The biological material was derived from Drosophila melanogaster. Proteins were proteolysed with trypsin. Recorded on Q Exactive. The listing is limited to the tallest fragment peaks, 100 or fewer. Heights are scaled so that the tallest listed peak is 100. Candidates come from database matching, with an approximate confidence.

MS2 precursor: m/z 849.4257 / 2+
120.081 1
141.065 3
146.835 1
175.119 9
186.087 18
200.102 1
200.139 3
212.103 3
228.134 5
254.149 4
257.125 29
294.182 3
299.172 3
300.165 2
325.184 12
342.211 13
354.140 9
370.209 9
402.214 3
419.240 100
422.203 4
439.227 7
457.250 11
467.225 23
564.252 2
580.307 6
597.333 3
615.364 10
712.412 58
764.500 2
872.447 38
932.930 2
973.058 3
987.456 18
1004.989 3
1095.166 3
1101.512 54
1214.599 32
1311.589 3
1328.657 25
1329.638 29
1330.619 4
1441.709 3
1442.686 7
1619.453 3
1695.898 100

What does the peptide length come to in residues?
Number of residues: 16.

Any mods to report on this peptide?
Yes (carbamidomethylation on C10).

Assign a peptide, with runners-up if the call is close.
GGAALNLNDC(+57.02)PPVPFR 99%

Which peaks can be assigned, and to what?
419.240 = y3 | 712.412 = y6 | 1101.512 = y9 | 872.447 = y7 | 1214.599 = y10 | 257.125 = b4 | 1328.657 = y11 | 467.225 = b6-NH3 | 186.087 = b3 | 987.456 = y8 | 342.211 = a5 | 615.364 = y5 | 175.119 = y1 | 370.209 = b5 | 580.307 = b7-NH3 | 228.134 = int. LN | 299.172 = int. ALN | 402.214 = y3-NH3 | 1441.709 = y12 | 597.333 = b7 | 200.139 = int. LN-CO | 294.182 = int. PPV | 200.102 = int. GAA | 120.081 = imm(F)

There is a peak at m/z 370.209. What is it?
m/z 370.209, ion b5, the first 5 residues (GGAAL), charge 1+.

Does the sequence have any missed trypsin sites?
None present.

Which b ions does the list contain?
b3, b4, b5 and b7.